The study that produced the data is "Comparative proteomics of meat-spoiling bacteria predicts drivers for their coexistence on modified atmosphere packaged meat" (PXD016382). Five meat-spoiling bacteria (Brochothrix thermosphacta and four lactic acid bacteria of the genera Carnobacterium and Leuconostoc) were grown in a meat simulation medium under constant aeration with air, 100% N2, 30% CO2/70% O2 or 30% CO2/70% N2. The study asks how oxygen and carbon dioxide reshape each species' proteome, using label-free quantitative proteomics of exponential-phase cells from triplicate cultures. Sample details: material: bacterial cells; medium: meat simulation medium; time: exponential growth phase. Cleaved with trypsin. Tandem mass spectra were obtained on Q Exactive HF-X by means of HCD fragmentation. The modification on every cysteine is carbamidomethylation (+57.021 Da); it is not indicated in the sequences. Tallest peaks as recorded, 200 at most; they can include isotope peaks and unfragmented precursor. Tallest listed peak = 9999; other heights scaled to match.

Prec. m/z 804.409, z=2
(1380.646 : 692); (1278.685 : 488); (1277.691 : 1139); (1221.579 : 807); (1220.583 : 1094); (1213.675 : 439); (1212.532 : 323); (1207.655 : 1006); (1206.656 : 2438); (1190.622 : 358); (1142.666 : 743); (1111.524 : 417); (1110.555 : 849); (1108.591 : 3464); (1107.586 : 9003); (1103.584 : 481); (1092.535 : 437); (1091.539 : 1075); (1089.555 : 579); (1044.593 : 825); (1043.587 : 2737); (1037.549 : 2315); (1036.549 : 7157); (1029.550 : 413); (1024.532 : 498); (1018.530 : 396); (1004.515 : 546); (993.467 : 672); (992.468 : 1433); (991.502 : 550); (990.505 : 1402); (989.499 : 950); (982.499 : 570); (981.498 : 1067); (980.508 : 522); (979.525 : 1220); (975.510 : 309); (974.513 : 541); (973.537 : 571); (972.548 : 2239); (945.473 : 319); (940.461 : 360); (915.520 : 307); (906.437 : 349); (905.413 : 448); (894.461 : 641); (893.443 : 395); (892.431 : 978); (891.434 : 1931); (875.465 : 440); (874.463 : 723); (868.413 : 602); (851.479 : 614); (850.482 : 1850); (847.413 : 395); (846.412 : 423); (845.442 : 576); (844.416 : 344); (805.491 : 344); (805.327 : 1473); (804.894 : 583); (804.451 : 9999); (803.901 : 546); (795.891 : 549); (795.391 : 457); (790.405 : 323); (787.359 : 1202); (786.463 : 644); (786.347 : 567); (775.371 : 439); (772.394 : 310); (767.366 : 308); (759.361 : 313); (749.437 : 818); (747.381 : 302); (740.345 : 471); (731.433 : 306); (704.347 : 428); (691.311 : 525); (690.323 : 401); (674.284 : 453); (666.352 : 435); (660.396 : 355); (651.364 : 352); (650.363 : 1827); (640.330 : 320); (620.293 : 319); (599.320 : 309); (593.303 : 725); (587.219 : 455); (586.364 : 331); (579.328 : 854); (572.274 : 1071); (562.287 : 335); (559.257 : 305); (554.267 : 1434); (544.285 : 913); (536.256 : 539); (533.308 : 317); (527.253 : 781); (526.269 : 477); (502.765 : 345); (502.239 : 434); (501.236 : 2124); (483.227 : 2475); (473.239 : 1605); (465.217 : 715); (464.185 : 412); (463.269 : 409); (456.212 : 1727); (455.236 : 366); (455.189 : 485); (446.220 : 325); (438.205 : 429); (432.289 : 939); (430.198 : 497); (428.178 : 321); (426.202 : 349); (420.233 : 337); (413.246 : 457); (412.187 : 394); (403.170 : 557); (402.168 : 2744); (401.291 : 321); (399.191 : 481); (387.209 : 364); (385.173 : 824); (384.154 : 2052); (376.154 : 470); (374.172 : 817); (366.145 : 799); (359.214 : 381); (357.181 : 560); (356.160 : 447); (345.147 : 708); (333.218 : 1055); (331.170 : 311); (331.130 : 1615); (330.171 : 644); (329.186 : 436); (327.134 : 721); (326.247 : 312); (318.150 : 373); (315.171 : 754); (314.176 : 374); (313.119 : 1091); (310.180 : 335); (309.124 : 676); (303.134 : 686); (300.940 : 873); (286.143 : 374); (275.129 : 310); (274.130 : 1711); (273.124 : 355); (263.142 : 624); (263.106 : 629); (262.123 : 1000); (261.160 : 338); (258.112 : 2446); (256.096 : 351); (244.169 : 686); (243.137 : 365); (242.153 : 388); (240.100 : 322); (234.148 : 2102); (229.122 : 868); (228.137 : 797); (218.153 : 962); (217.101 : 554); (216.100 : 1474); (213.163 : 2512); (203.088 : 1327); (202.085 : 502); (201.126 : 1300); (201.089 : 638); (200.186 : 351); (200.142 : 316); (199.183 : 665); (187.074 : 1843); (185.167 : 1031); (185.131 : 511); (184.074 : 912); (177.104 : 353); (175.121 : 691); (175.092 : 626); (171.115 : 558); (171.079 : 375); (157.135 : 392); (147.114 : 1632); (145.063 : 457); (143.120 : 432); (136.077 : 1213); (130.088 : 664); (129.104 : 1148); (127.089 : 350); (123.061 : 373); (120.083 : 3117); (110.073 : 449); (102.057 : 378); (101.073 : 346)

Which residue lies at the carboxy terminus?
Lysine (K)

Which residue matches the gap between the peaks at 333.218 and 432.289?
The match is valine (V): gap 99.071, residue mass 99.068.

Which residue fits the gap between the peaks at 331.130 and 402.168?
That is a gap of 71.038, so it matches alanine (A) (residue mass 71.037).

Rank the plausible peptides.
GSGEAVAGETVAM(ox)VVSK
Match confidence: confident, 99%

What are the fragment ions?
102.057 Imm-E, 129.104 y1-H2O+, 130.088 y1-NH3+, 143.120 internal-AV-CO, 145.063 b2+, 147.114 y1+, 171.115 internal-AV, 184.074 b3-H2O+, 187.074 internal-GE, 201.089 internal-EA, 201.126 internal-TV, 202.085 b3+, 228.137 internal-VAG, 234.148 y2+, 240.100 internal-GEA-H2O, 242.153 internal-AVA, 258.112 internal-GEA, 303.134 a4+, 313.119 b4-H2O+, 318.150 internal-VAM(ox), 330.171 internal-ETV, 331.130 b4+, 333.218 y3+, 345.147 internal-SGEA, 357.181 internal-GEAV, 374.172 a5+, 384.154 b5-H2O+, 402.168 b5+, 403.170 b5+ M+1, 432.289 y4+, 473.239 a6+, 483.227 b6-H2O+, 501.236 b6+, 502.239 b6+ M+1, 554.267 b7-H2O+, 572.274 b7+, 579.328 y5+, 586.364 y6-CH4SO+, 650.363 y6+, 651.364 y6+ M+1, 749.437 y7+, 795.891 p-NH3++, 850.482 y8+, 851.479 y8+ M+1, 940.461 b11-H2O+, 972.548 y10-CH4SO+, 979.525 y9+, 1018.530 y10-H2O+, 1036.549 y10+, 1037.549 y10+ M+1, 1043.587 y11-CH4SO+, 1044.593 y11-CH4SO+ M+1, 1107.586 y11+, 1108.591 y11+ M+1, 1206.656 y12+, 1207.655 y12+ M+1, 1277.691 y13+, 1278.685 y13+ M+1

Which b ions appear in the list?
b2, b3, b4, b5, b6 and b7.

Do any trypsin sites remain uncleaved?
None.